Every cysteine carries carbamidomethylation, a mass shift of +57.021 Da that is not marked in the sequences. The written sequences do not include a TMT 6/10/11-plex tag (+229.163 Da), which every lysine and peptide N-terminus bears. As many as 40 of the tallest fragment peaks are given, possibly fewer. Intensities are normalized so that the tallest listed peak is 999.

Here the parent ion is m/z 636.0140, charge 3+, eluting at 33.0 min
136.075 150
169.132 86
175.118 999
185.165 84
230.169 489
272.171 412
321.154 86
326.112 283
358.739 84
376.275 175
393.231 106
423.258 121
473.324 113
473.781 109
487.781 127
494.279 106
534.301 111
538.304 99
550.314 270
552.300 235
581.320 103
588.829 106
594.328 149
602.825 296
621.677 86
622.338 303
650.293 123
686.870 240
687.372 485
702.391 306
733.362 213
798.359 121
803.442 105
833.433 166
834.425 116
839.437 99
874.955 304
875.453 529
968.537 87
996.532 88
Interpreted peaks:
ion	m/z
y1+	175.118
y4+	534.301
y6+	702.391
y7+	803.442
b2++	358.739
b3++	423.258
b4++	487.781
b5++	552.300
b6++	602.825
b8++	686.870
y2-NH3+	321.154
imm(Y)	136.075
cleaved tag	230.169
Peptide: KEEEETPAPVYR, probability 99%
Modified residues: only the fixed ones; Calculated monoisotopic mass: 1905.0249 Da; Cleavages seen: 7 of 11; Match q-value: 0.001; From protein: E3 ubiquitin-protein ligase HERC2 (Herc2, Q4U2R1); Organism: Mus musculus; Neutral mass: 1905.020 Da

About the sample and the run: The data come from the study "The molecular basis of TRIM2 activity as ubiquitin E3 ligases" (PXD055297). Species listed for the study: Homo sapiens and Mus musculus. Sample conditions: method: TMT isobaric labelling, high pH reversed-phase fractionation, nanoLC-MS/MS DDA; fraction: fraction 7. Proteolysis: trypsin. These are HCD spectra.